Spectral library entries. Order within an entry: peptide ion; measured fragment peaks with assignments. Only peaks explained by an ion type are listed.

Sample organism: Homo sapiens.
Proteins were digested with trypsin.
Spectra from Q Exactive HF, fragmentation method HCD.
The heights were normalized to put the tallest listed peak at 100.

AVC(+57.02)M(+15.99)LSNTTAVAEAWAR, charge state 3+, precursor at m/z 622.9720
974.520   13 <y9>, 873.462   45 <y8>,
802.423   59 <y7>, 703.357   100 <y6>,
632.319   50 <y5>, 591.264   14 <b5>,
503.276   39 <y4>, 432.235   20 <y3>,
387.168   18 <internal EAW>, 331.140   12 <b3>,
175.120   41 <y1>, 171.114   26 <b2>,
159.094   16 <imm(W)>, 143.119   56 <a2>
Conf.: 99%